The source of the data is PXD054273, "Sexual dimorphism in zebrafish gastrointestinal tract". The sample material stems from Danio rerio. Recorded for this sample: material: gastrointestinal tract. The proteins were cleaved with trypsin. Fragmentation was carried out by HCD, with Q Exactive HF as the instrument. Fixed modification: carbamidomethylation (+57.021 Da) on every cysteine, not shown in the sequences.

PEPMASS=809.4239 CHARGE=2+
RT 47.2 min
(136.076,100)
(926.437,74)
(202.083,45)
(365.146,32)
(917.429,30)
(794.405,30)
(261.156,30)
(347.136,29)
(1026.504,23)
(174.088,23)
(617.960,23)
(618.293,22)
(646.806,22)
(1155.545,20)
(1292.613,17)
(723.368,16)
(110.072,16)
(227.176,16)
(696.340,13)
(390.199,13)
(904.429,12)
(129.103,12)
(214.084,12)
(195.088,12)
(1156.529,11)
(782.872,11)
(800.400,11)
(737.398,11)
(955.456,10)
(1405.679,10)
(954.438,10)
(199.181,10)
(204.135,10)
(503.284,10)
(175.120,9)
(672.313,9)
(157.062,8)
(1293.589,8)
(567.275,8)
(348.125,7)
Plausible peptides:
  IIVHEAW(diox)NSFTIR (90%)
Formula: C74H112N20O21
Theoretical neutral mass: 1616.8311 Da
Precursor mass error: +1.3 ppm
Backbone bonds with an ion: 6 of 12
Source protein: pancreatic elastase II (ela2l, Q7SZ51)
Interpreted peaks:
m/z 1026.504: y8
m/z 646.806: y10++
m/z 1155.545: y9
m/z 1292.613: y10
m/z 110.072: immonium H
m/z 227.176: b2
m/z 696.340: y11++
m/z 737.398: y6
m/z 199.181: a2
m/z 175.120: y1